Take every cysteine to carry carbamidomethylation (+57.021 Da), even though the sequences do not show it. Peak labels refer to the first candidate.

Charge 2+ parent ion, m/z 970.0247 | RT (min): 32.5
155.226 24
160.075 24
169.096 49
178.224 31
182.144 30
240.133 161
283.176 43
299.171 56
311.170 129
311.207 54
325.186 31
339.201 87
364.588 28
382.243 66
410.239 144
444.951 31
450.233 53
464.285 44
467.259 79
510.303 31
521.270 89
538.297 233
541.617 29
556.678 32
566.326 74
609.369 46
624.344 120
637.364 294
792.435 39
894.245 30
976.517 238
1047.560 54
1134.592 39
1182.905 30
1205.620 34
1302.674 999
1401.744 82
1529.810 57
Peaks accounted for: [(624.344, "y6"), (792.435, "y8"), (976.517, "y10"), (1047.560, "y11"), (1134.592, "y12"), (1205.620, "y13"), (1302.674, "y14"), (1401.744, "y15"), (1529.810, "y16"), (169.096, "b2"), (240.133, "b3"), (311.170, "b4"), (410.239, "b5"), (538.297, "b6"), (637.364, "b7"), (521.270, "b6-NH3"), (283.176, "a4"), (382.243, "a5"), (510.303, "a6"), (609.369, "a7"), (299.171, "int(AVQ)"), (325.186, "int(QVP)"), (339.201, "int(PAAV)"), (450.233, "int(PSPAP)"), (467.259, "int(PAAVQ)"), (566.326, "int(PAAVQV)")]
Possible identities:
1. APAAVQVPASAPSPAPPSAPR	almost certain, 99%
Chemical formula: C86H139N25O26 | Calculated monoisotopic mass: 1938.0323 Da | Precursor mass error: +1.3 ppm | Bonds covered: 12 of 20 | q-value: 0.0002 | Protein match: Flavin-binding monooxygenase (MSMEI_1992, I7FI54) | Order not fixed by the main ion series: A1-P2, P12-S13, P14-A15, P16-R21

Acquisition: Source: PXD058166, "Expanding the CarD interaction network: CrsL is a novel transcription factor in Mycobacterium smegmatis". The sample originates from Mycolicibacterium smegmatis. Sample details: material: cells; genotype: wild type (untagged); time: stationary phase (24 h); medium: Middlebrook 7H9 with 0.2% glycerol and 0.05% Tween 80; extract: anti-FLAG immunoprecipitation eluate. The digesting enzyme was trypsin. Setup: Orbitrap Fusion Lumos, HCD.